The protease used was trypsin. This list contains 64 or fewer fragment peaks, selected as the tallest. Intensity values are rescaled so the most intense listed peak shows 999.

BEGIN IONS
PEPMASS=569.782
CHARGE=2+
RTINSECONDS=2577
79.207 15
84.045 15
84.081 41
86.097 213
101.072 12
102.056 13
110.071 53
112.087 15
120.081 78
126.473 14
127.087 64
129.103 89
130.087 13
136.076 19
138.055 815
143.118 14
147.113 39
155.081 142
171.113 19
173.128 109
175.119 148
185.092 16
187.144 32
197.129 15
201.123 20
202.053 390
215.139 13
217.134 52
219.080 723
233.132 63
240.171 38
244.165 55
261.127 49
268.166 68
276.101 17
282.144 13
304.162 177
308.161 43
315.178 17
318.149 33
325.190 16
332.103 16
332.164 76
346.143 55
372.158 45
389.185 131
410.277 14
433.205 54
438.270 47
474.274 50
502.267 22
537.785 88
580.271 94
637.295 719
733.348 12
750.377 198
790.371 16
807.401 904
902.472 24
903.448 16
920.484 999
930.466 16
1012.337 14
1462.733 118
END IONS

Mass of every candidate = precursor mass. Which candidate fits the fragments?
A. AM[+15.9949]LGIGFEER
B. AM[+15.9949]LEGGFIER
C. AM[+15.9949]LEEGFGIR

Which one? A, AM[+15.9949]LGIGFEER.

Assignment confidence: 99%
What each peak is:
84.045  imm E-H2O
86.097  imm L/I
102.056  imm E
112.087  imm R-NH3
120.081  imm F
143.118  int(LG-CO)
155.081  b2-CH4SO
171.113  int(LG)
175.119  y1
219.080  b2
233.132  int(M[+15.9949]L-CO)
261.127  int(M[+15.9949]L)
268.166  b3-CH4SO
304.162  y2
318.149  int(M[+15.9949]LG)
332.164  b3
389.185  b4
433.205  y3
438.270  b5-CH4SO
474.274  a5
502.267  b5
537.785  p-CH4SO++
580.271  y4
637.295  y5
733.348  y6-NH3
750.377  y6
790.371  y7-NH3
807.401  y7
902.472  y8-H2O
920.484  y8